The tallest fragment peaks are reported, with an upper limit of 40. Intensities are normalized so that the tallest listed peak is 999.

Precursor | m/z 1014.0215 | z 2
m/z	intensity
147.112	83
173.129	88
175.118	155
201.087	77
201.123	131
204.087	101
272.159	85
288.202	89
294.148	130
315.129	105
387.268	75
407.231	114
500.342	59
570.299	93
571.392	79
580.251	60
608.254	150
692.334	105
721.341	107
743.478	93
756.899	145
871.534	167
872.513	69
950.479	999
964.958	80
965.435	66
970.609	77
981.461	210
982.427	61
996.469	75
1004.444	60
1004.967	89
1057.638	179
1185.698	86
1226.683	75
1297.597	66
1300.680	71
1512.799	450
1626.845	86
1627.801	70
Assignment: SIAENPDDQSVQTAALVLR [99%]
Elemental formula: C85H143N25O32 | Monoisotopic mass: 2026.0331 Da | Share of listed intensity explained: 41% | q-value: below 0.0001
Assignments: 173.129 [a_2] | 175.118 [y_1] | 201.123 [b_2] | 272.159 [b_3] | 288.202 [y_2] | 315.129 [internal AEN] | 387.268 [y_3] | 571.392 [y_5] | 743.478 [y_7] | 756.899 [y_14^2] | 871.534 [y_8] | 970.609 [y_9] | 1057.638 [y_10] | 1185.698 [y_11] | 1512.799 [y_14] | 1626.845 [y_15]

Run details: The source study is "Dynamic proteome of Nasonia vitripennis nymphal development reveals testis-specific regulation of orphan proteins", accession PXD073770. In terms of species, the sample is from Nasonia vitripennis. Enzymatic digestion was performed using trypsin. Mass spectrometer used: Q Exactive HF.